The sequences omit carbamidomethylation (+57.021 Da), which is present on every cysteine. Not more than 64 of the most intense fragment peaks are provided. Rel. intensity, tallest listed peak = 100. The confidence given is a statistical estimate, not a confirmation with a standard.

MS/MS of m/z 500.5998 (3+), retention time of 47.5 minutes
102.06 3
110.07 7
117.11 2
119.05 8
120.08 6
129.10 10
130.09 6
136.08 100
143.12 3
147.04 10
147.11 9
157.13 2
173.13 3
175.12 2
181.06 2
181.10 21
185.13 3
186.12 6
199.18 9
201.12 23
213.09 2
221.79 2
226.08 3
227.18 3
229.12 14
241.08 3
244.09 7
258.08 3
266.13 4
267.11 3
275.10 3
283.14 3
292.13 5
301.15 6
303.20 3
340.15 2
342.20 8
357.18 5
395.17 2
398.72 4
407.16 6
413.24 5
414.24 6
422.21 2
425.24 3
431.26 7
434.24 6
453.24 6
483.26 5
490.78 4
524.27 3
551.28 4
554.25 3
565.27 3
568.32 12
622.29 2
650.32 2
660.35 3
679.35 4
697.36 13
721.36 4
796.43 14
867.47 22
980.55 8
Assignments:
147.11: y1
303.20: y3
431.26: y4
568.32: y5
697.36: y6
796.43: y7
398.72: y7^2
867.47: y8
434.24: y8^2
980.55: y9
490.78: y9^2
292.13: b2
407.16: b3
129.10: y1-H2O
130.09: y1-NH3
414.24: y4-NH3
679.35: y6-H2O
660.35: y12-NH3^2
275.10: b2-NH3
157.13: internal LA-CO
185.13: internal LA
199.18: internal LL-CO
201.12: internal DL-CO
227.18: internal LL
229.12: internal DL
244.09: internal QD
266.13: internal HQ
267.11: internal EH
342.20: internal DLL
357.18: internal QDL
395.17: internal EHQ
422.21: internal HQGV
102.06: imm. E
110.07: imm. H
136.08: imm. Y
Rank 1: YQDLLAVEHQGVK, 99%
Modifications: none; Calculated monoisotopic mass: 1498.7780 Da; Precursor error: -0.3 ppm; Matched intensity: 73%; Protein match: SET domain-containing protein 9 (SETD9, Q8NE22); Species: Homo sapiens; Residues whose order the peaks leave open: Y1-Q2, G11-V12

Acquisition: In terms of species, the sample is from Homo sapiens. Protease: trypsin. Peptide fragmentation: HCD.